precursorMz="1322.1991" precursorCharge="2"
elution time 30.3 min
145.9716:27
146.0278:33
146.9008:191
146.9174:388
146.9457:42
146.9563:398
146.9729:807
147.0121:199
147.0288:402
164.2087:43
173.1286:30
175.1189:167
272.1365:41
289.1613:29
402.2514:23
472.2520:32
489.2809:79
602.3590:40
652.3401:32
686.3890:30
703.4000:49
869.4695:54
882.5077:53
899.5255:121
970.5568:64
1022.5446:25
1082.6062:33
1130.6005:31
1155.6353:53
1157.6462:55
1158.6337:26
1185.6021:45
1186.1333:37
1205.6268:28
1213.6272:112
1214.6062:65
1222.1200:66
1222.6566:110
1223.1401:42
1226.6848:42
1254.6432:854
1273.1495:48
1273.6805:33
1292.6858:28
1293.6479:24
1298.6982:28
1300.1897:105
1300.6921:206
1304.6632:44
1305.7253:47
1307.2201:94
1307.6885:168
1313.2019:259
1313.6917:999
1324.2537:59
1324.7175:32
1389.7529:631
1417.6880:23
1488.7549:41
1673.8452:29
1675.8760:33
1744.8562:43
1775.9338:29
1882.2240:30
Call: SIPSGASLRVNGDYAGQAPVTLSLNR (prob. 0.99)
PTMs: none | Calculated mass: 2642.3776 Da | Mass error: +2.3 ppm | Share of listed intensity explained: 50% | Bonds covered: 15 of 25 | Source protein: PEGA domain-containing protein (Amuc_1752, B2UML4) | Residues: 33-58 | Observed mass: 2642.384 Da | Order not shown by the fragments: S1-I2, P3-S7, L8-R9, V10-N11, G12-D13, G16-Q17, P19-V20
Annotated peaks: p-NH3++ (1313.69), b13+ (1254.64), y13+ (1389.75), p-H2O++ (1313.20), y1+ (175.12), y8+ (899.53), y24-NH3++ (1213.63), y4+ (489.28), y24++ (1222.12), y9+ (970.56), b9+ (869.47), y8-NH3+ (882.51), y11+ (1155.64), y6+ (703.40), b18+ (1744.86), y12+ (1226.68), y2-NH3+ (272.14), b15+ (1488.75), y5+ (602.36), b11+ (1082.61), y4-NH3+ (472.25), a2+ (173.13), y6-NH3+ (686.39), y2+ (289.16), b17+ (1673.85), y19++ (1022.54), b14+ (1417.69), y3+ (402.25)

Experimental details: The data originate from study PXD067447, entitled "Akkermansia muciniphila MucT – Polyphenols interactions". The biological material was derived from Akkermansia muciniphila ATCC BAA-835. Experimental condition: strain: MucT (ATCC BAA-835); material: cells; medium: basal medium; treatment: vehicle control; time: 12 h. The digest was prepared with trypsin. Precursors were fragmented using HCD; instrument: Orbitrap Exploris 480.